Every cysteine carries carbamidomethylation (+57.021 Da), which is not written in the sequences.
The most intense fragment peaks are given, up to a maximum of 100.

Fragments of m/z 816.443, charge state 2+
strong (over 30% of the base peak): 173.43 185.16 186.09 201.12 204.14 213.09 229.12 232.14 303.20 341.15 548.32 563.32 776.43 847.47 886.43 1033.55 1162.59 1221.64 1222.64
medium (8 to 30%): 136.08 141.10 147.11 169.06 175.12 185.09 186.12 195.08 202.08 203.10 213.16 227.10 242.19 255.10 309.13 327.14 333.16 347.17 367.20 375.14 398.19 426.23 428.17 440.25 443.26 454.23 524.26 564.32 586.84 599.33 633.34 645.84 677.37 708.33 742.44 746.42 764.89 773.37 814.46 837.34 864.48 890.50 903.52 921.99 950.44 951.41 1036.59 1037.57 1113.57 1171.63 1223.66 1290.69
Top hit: DIIKEWTLSTGGVGR
Match confidence: confident
Mods: none | Chemical formula: C72H118N20O23 | Monoisotopic mass: 1630.8679 Da | Bond coverage: 9 of 14 | Protein's organism: Fusobacterium nucleatum
Fragment matches: y1+ (175.12); a2+ (201.12); b2+ (229.12); y2+ (232.14); b5+ (599.33); y7+ (633.34); y12++ (645.84); y8+ (746.42); y9+ (847.47); y10+ (1033.55); y11+ (1162.59); y12+ (1290.69)

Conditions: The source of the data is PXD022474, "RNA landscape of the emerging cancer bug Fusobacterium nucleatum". The specimen is from Fusobacterium nucleatum subsp. nucleatum ATCC 23726. Sample conditions: strain: ATCC 23726. Enzyme: trypsin. Spectra were recorded on Orbitrap Fusion using HCD fragmentation.